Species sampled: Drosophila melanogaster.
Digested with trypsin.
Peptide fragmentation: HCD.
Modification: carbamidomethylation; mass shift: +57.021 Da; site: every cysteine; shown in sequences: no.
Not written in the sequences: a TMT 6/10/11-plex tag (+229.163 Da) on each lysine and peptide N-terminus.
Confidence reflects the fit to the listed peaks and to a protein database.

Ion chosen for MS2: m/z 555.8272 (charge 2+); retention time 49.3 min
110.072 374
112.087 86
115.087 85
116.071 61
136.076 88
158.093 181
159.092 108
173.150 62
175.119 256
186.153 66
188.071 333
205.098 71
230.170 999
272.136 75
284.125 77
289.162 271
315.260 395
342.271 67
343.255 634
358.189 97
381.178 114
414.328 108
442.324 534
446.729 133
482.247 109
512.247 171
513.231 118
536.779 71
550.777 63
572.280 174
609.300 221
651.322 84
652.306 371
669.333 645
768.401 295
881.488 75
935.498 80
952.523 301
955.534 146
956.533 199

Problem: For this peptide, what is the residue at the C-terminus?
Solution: That is arginine (R).

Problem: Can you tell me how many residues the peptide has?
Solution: 9 residues.

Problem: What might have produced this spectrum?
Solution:
1. IVPPGEGGR - high

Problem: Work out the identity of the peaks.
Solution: immonium R-NH3 (112.087), y1-NH3 (158.093), y1 (175.119), cleaved tag (230.170), y3-NH3 (272.136), int(PGE) (284.125), y3 (289.162), a1 (315.260), b1 (343.255), int(PPGE) (381.178), a2 (414.328), b2 (442.324), y6 (572.280), y7-H2O (651.322), y7-NH3 (652.306), y7 (669.333), y8 (768.401)

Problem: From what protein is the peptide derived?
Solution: von Willebrand factor A domain-containing protein 8 (c12.2, M9PHH0), residues 871 to 879 (shared; other genes: 1).

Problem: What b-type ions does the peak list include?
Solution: b1 and b2.